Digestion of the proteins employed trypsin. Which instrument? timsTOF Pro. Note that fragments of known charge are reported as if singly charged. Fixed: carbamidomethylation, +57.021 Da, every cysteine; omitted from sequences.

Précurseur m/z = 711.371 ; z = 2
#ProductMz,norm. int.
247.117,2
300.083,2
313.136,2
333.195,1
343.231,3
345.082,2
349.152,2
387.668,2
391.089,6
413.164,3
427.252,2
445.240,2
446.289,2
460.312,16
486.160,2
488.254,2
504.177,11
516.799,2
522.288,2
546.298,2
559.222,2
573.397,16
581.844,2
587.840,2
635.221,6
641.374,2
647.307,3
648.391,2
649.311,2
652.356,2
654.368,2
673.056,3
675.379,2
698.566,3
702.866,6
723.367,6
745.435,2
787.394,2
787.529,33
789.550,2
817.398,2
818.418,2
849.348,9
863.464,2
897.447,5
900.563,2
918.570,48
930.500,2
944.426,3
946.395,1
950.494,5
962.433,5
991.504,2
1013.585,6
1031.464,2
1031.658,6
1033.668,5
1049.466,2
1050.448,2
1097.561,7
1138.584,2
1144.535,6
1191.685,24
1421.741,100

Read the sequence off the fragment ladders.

Neutral mass 1420.727 Da (precursor m/z 711.371, 2+).

y series, read from the C-terminus, beginning at water plus a proton (19.018):
y? 460.312: +441.294 = an open gap
y? 573.397: +113.085 = L/I
y? 787.529: +214.132 = a gap that fits L/I + T (order open)
y? 918.570: +131.041 = M
y? 1031.658: +113.088 = L/I
y? 1191.685: +160.027 = C(+57.02)
Last y ion to MH+: 230.05 = tentatively D + D

Stepping through the b ions from the N-terminus, beginning from a proton (1.007):
b? 391.089: +390.082 = an open gap
b? 504.177: +113.088 = L/I
b? 635.221: +131.044 = M
b? 849.348: +214.127 = a gap that fits L/I + T (order open)
b? 962.433: +113.085 = L/I
b? 1049.466: +87.033 = S
The whole peptide (MH+ - H2O) lies 354.26 above the last b ion, matching an open gap

Putting the steps together: {230.05}CLM{214.127}LS{354.26}. This is not a full sequence. Mass does not tell L from I, so L stands for either.

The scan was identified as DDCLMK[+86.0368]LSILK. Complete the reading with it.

DD accounts for the 230.05 gap (calc. 230.054).
K[+86.0368] accounts for the 214.127 gap (calc. 214.132).
ILK accounts for the 354.26 gap (calc. 354.263).
Its calculated mass is 1420.731 Da, and the precursor gives 1420.727.

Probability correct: 90%
Labelled peaks: 391.089 [b3], 460.312 [y4], 504.177 [b4], 546.298 [int MK[+86.0368]LS], 573.397 [y5], 635.221 [b5], 702.866 [prec-NH3^2], 787.529 [y6], 849.348 [b6], 900.563 [y7-H2O], 918.570 [y7], 944.426 [b7-H2O], 962.433 [b7], 1031.658 [y8], 1049.466 [b8], 1144.535 [b9-H2O], 1191.685 [y9], 1421.741 [prec]